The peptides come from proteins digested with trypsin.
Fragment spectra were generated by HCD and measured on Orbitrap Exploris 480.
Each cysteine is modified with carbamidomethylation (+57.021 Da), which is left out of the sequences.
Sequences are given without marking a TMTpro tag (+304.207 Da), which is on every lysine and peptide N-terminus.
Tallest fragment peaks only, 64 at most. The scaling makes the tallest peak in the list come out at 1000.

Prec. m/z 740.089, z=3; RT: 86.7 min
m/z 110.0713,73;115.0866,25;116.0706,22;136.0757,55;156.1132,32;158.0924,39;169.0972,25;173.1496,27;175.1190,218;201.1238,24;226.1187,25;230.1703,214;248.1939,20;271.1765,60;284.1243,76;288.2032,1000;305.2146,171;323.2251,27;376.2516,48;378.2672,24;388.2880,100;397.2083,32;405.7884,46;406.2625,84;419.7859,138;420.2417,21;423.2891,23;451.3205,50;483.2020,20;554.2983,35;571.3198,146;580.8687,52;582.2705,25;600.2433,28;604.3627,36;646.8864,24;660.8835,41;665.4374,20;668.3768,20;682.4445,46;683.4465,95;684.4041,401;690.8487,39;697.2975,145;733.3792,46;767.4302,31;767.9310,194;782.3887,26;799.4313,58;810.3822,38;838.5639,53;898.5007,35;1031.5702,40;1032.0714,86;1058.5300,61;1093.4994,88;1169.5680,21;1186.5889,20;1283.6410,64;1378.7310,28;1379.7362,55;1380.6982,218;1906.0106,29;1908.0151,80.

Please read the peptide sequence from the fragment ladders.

From precursor m/z 740.089 and charge 3+, the neutral mass comes to 2217.245 Da.

From a start of water plus a proton (19.018), the y ions read from the C-terminal end:
y1 175.1190: +156.1012 = R
y2 288.2032: +113.0842 = L/I
y? 571.3198: +283.1166 = a gap that may be P + W (this step gives no order)
y? 684.4041: +113.0843 = L/I
y? 799.4313: +115.0272 = D
y? 898.5007: +99.0694 = V
y? 1058.5300: +160.0293 = C(+57.02)
y? 1186.5889: +128.0589 = Q
y? 1283.6410: +97.0521 = P
y? 1380.6982: +97.0572 = P
From the final y ion to the whole peptide (MH+): 837.55 = a gap that may be K(+304.21) + T, after taking off the terminal +304.21 (this step gives no order)

b series (read from the N-terminus; start 1.007, a proton):
b1 406.2625: +405.2552 = T with the terminal +304.21
b2 838.5639: +432.3014 = K(+304.21)

These steps get as far as TKPPQCVDL{283.1166}LR, leaving the gaps open. L = Leu or Ile.

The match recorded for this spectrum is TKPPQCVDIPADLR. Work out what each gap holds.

PAD weighs 283.117, for the gap of 283.1166.
Peptide mass: 2217.244 Da (calculated).

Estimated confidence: 0.99
Peaks accounted for:
* 175.1190 = y_1 +R
* 288.2032 = y_2 +L
* 571.3198 = y_5 +PAD
* 684.4041 = y_6 +I
* 799.4313 = y_7 +D
* 898.5007 = y_8 +V
* 1058.5300 = y_9 +C
* 1186.5889 = y_10 +Q
* 1283.6410 = y_11 +P
* 1380.6982 = y_12 +P
* 690.8487 = y_12++
* 406.2625 = b_1 +T
* 838.5639 = b_2 +K
* 419.7859 = b_2++
* 580.8687 = b_5++ +PPQ
* 660.8835 = b_6++ +C
* 767.9310 = b_8++ +VD
* 158.0924 = y_1-NH3
* 271.1765 = y_2-NH3
* 554.2983 = y_5-NH3
* 1169.5680 = y_10-NH3
* 378.2672 = a_1
* 169.0972 = PA internal
* 226.1187 = PQ internal
* 284.1243 = PAD internal
* 397.2083 = DIPA internal
* 483.2020 = PPQC internal
* 582.2705 = PPQCV internal
* 600.2433 = PQCVD internal
* 697.2975 = PPQCVD internal
* 305.2146 = cleaved tag